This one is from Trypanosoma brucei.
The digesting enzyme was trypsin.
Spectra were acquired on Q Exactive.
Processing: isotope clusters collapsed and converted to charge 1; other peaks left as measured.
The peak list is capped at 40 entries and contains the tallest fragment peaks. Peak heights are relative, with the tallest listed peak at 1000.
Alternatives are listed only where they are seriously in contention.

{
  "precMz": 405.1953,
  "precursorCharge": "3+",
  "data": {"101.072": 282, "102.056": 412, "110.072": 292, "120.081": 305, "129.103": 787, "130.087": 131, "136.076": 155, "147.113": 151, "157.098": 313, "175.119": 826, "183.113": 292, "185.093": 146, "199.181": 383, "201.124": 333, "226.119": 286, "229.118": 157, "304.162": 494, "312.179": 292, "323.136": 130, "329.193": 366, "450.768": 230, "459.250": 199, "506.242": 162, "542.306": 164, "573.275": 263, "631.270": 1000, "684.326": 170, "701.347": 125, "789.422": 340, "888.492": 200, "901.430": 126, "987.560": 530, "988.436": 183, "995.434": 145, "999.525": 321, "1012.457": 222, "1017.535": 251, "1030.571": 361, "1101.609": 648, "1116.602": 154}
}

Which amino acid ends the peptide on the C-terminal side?
Residue: arginine (R).

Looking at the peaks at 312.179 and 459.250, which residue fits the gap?
The interval measures 147.071 and matches phenylalanine (F), residue mass 147.068.

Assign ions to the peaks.
- 175.119: y1
- 312.179: y2
- 459.250: y3
- 701.347: y5
- 901.430: y7
- 185.093: b2
- 684.326: y5-NH3
- 1012.457: y8-NH3
- 506.242: y8-H2O++
- 157.098: a2
- 101.072: imm. Q
- 102.056: imm. E
- 110.072: imm. H
- 120.081: imm. F

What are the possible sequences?
- SPQAEQNFHR	99%

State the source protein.
Transmembrane protein (Tb04.5E12.720, Q580B4), residues 260 to 269.

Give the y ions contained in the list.
y1, y2, y3, y5 and y7.

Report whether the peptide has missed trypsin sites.
No.